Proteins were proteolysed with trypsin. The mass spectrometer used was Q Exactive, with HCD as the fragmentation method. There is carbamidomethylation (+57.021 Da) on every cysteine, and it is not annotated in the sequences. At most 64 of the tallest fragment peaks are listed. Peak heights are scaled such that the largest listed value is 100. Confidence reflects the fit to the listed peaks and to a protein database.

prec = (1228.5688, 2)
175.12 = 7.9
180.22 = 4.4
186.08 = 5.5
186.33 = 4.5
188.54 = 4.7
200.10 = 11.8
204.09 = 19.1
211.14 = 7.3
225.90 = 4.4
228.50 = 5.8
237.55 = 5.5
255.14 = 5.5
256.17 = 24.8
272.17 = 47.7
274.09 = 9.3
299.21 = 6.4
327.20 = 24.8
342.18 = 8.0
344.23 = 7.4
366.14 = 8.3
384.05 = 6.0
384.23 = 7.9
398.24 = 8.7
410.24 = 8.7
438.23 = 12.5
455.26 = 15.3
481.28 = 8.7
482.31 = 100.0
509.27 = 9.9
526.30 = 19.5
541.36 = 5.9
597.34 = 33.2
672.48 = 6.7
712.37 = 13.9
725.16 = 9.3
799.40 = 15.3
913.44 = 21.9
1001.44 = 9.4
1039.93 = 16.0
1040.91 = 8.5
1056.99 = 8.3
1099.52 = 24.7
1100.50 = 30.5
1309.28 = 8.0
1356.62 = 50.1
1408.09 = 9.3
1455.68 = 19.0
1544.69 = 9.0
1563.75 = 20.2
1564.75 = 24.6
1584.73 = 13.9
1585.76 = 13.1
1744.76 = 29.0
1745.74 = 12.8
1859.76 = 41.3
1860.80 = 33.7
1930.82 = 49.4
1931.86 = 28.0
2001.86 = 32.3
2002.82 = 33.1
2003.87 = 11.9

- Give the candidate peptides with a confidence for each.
  AALAQAADCEVEQWNSDDPIPR
P(correct): 0.99
Other candidates: none

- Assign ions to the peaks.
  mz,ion
175.12,y1
200.10,int(AQ)
211.14,int(PI)
255.14,y2-NH3
256.17,b3
272.17,y2
299.21,a4
327.20,b4
342.18,int(AQAA)
384.23,int(ALAQ)
438.23,b5-NH3
455.26,b5
482.31,y4
509.27,b6-NH3
526.30,b6
597.34,b7
712.37,b8
799.40,y7
913.44,y8
1001.44,b10
1099.52,y9
1100.50,b11
1356.62,y11
1455.68,y12
1584.73,y13
1744.76,b16
1859.76,b17
1930.82,y16
2001.86,y17

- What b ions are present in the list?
  b3, b4, b5, b6, b7, b8, b10, b11, b16 and b17.

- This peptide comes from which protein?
  Glyoxylate reductase/hydroxypyruvate reductase (Grhpr, Q91Z53), residues 21 to 42.